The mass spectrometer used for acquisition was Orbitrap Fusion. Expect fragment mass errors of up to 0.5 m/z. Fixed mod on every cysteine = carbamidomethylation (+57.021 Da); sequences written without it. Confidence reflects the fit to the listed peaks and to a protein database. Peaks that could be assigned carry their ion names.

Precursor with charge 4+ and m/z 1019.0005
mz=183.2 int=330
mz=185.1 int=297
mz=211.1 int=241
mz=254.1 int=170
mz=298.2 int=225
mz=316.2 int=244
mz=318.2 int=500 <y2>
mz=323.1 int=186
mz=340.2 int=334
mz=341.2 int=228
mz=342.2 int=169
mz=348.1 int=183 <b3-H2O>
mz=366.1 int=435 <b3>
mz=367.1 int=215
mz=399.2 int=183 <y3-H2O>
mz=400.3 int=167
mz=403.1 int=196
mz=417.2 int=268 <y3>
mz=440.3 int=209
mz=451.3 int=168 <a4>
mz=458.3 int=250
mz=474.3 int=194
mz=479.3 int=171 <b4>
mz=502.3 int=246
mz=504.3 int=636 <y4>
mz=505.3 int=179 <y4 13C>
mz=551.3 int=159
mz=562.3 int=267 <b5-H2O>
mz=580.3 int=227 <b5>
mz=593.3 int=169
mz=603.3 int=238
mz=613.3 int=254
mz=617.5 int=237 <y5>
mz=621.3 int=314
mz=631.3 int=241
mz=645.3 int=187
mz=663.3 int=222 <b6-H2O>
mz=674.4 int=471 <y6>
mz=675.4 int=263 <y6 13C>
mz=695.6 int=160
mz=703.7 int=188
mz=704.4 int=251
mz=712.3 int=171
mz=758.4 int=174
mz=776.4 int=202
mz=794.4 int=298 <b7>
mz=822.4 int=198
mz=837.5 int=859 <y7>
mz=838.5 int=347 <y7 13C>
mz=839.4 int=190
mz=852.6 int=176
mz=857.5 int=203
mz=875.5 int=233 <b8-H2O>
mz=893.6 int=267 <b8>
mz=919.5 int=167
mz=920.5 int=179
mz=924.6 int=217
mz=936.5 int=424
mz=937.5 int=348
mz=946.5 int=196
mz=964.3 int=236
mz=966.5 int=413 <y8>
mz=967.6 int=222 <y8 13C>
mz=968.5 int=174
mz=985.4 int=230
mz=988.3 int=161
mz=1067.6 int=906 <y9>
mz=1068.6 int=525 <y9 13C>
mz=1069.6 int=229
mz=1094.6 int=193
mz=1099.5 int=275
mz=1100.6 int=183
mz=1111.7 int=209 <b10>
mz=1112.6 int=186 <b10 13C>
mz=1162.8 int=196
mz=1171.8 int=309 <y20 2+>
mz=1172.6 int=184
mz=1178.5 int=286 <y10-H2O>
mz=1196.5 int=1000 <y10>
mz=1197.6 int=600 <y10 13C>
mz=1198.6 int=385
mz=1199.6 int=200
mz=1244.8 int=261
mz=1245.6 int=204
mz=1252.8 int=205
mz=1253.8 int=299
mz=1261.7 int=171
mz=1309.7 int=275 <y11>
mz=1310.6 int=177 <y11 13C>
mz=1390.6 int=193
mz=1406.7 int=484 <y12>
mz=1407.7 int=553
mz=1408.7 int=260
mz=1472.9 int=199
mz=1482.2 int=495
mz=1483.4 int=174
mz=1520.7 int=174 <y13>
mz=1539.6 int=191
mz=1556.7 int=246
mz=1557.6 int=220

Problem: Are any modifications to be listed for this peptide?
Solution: Yes. Modification list: a heavy SILAC label on K19 and a heavy SILAC label on K36.

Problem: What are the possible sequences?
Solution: YSDLTTLVAFPSSSVYPTK(+8)DEENNPLETEYGLSVYK(+8)
Assignment confidence: 99%